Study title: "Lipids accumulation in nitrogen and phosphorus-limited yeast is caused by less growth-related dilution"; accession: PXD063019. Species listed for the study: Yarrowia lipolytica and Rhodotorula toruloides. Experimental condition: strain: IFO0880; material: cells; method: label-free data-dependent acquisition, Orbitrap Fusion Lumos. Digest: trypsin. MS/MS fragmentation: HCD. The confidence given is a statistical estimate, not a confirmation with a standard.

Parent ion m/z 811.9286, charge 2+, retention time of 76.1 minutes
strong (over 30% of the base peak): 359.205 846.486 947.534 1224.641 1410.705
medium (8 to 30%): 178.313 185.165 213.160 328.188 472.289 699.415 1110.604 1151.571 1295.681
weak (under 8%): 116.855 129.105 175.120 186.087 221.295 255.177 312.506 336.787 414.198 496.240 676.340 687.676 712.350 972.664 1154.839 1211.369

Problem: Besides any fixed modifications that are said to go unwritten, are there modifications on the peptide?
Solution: Negative.

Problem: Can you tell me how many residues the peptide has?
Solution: 14 residues in total.

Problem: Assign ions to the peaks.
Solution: {"y3": 359.21, "y8": 947.53, "y12": 1410.71, "y10": 1224.64, "y7": 846.49, "y9": 1110.60, "y4": 472.29, "a2": 185.17, "y6": 699.42, "b3": 328.19, "y11": 1295.68, "b10": 1151.57, "b2": 213.16, "b6": 676.34, "b5-17": 496.24, "y1": 175.12, "internal LDAN": 414.20, "internal AN": 186.09}

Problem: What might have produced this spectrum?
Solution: VLDANYTFNIIPSR - confident

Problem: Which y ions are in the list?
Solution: y1, y3, y4, y6, y7, y8, y9, y10, y11 and y12.

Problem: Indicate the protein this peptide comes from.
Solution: 5-methyltetrahydropteroyltriglutamate--homocysteine S-methyltransferase (Rt10032_c10g4171, A0A511KL18, Rhodotorula toruloides), residues 69 to 82; the same sequence is also encoded elsewhere (other genes: 3).

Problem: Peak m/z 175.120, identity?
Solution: That's y1 at m/z 175.120, in other words the last residue (R), charge 1+.